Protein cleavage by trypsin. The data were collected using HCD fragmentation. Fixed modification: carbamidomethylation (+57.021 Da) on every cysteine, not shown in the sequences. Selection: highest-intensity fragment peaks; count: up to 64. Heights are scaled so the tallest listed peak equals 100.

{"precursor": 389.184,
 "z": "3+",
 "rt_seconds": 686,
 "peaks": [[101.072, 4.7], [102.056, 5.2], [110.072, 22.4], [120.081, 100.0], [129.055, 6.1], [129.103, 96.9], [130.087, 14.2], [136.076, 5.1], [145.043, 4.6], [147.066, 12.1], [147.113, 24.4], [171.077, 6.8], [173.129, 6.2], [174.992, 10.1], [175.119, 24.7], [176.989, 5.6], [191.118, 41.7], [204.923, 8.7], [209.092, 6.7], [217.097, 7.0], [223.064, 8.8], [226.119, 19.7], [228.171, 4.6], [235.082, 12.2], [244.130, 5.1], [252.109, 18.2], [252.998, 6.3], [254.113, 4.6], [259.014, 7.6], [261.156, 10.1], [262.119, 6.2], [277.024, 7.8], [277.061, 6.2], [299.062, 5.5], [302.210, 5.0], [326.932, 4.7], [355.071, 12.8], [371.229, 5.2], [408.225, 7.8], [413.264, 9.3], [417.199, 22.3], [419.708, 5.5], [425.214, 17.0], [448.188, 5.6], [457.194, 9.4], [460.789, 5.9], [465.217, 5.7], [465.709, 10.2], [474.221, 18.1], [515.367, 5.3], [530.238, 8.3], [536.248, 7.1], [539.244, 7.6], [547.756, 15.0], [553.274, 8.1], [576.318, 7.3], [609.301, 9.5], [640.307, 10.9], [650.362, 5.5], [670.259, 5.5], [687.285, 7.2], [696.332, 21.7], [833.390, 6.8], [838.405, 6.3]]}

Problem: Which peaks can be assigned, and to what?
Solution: imm H 110.072, imm F 120.081, y1-H2O 129.103, y1-NH3 130.087, y1 147.113, a2 191.118, y2-NH3 244.130, internal-NH 252.109, y2 261.156, internal-FN 262.119, y3 408.225, y7++ 417.199, y8-H2O++ 465.217, y8-NH3++ 465.709, y8++ 474.221, y9++ 547.756, y5 609.301, y6 696.332, y7 833.390

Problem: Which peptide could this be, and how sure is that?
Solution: AFNHSSNFNK (0.99)
Another precursor seems to contribute: VKTPTSQSYR/3 at m/z 389.54, with y1 175.119, b2 228.171, y3 425.214, y4 553.274, y5 640.307, y7 838.405